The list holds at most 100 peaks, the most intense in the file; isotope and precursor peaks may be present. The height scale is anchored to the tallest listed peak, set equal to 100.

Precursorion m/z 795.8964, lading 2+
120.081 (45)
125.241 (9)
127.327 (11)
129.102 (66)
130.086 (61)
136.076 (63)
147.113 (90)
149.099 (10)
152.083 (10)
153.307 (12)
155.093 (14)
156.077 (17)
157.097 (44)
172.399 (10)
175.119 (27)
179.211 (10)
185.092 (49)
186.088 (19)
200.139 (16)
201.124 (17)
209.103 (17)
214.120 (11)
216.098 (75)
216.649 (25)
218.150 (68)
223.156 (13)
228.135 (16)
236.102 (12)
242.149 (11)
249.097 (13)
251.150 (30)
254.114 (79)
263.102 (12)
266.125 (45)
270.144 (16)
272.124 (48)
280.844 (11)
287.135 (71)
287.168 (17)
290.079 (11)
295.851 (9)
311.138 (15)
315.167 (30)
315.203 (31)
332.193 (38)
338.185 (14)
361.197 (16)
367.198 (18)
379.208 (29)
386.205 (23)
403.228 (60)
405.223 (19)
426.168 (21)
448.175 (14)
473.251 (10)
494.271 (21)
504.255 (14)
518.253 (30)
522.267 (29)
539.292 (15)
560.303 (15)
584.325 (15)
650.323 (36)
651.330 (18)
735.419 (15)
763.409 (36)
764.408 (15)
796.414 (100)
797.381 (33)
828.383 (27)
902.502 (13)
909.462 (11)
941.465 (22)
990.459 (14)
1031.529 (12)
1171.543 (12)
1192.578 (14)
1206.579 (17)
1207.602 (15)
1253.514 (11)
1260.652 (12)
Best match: SPSLHQLYFDANAK (confidence 0.99)
Error: -3.5 ppm | Intensity explained: 62% | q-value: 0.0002 | Taxon: Proteus mirabilis | Neutral mass: 1589.778 Da
Peak labels: 120.08 Imm-F; 129.10 y1-H2O; 130.09 y1-NH3; 136.08 Imm-Y; 147.11 y1; 157.10 a2; 185.09 b2; 186.09 AN internal; 200.14 y2-H2O; 201.12 y2-NH3; 218.15 y2; 223.16 LH-CO internal; 242.15 QL internal; 251.15 LH internal; 254.11 b3-H2O; 263.10 FD internal; 266.13 HQ internal; 272.12 b3; 311.14 YF internal; 315.17 y3-NH3; 332.19 y3; 367.20 b4-H2O; 379.21 LHQ internal; 386.21 y4-NH3; 403.23 y4; 426.17 YFD internal; 494.27 a5; 504.26 b5-H2O; 518.25 y5; 522.27 b5; 650.32 b6; 651.33 b6 isotope; 735.42 a7; 763.41 b7; 764.41 b7 isotope; 828.38 y7; 941.47 y8; 1171.54 b10-NH3; 1206.58 y10

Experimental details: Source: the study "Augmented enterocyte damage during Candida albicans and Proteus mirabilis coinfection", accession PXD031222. The study's record names Candida albicans and Proteus mirabilis HI4320. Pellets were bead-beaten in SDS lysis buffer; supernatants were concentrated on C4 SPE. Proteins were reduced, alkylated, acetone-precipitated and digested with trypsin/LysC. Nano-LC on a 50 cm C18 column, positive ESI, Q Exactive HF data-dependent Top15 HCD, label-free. The sample: strain: HI4320; medium: KBM cell culture medium; treatment: none (unconditioned medium); time: 5 h. The digest was prepared with trypsin. For these measurements the instrument was Q Exactive HF.